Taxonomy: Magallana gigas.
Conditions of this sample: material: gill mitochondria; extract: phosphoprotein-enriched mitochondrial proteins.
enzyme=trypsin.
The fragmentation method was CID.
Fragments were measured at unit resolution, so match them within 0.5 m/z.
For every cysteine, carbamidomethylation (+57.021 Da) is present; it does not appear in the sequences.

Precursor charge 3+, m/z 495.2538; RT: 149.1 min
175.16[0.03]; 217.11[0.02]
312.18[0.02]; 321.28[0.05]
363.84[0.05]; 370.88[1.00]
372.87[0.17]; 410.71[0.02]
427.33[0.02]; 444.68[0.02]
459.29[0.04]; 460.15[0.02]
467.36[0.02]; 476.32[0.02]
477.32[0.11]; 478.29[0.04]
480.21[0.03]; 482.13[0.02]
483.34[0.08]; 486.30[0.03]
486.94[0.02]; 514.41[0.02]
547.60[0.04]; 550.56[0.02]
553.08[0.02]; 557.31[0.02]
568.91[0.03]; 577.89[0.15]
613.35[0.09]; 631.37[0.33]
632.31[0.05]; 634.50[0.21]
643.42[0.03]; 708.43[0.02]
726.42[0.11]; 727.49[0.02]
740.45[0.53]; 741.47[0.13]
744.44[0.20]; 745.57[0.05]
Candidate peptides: {"DTLTEALPYFWK": "99%"}
Calculated monoisotopic mass: 1482.7395 Da | Matched intensity: 83% | Cleavages seen: 6 of 11 | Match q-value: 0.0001 | Measured neutral mass: 1482.740 Da
Fragment ions: 370.88 (y5²⁺) | 740.45 (y5) | 631.37 (b6) | 634.50 (y10²⁺) | 744.44 (b7) | 372.87 (b7²⁺) | 577.89 (y9²⁺) | 741.47 (y5 iso1) | 726.42 (b7-H2O) | 613.35 (b6-H2O) | 632.31 (b6 iso1) | 363.84 (b7-H2O²⁺) | 745.57 (b7 iso1) | 480.21 (y3) | 568.91 (y9-H2O²⁺) | 643.42 (y4) | 217.11 (b2) | 312.18 (b3-H2O) | 427.33 (y6²⁺) | 727.49 (b7-H2O iso1)